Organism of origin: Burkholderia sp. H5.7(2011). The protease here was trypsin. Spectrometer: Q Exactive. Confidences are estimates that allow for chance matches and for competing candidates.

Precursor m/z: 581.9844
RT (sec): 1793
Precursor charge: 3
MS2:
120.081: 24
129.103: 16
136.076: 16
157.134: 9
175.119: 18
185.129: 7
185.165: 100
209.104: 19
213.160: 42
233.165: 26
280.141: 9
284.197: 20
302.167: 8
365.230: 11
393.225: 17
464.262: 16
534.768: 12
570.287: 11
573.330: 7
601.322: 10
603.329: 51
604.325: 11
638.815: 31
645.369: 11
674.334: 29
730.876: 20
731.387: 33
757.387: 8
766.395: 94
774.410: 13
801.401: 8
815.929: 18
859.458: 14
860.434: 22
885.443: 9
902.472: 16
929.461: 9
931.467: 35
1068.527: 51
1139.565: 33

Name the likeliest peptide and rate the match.
LVALAHAHAEQPMLSR [99%]

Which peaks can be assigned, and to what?
157.134 int. AL-CO, 175.119 y1, 185.129 int. AL, 185.165 a2, 209.104 int. AH, 213.160 b2, 280.141 int. AHA, 284.197 b3, 302.167 y5 2+, 393.225 int. ALAH, 534.768 y9 2+, 570.287 y10 2+, 603.329 y5, 638.815 y11 2+, 674.334 y12 2+, 730.876 y13 2+, 731.387 y6, 757.387 y14-H2O 2+, 766.395 y14 2+, 815.929 y15 2+, 860.434 y7, 931.467 y8, 1068.527 y9, 1139.565 y10

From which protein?
Adenylosuccinate lyase (C5615_03705, A0A2S8J3C6, Burkholderia cepacia), residues 159 to 174; it is shared, with other genes numbering 2.

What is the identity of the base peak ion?
The ion observed at m/z 185.165 is a2. It represents the first 2 residues (LV), charge 1+, minus CO.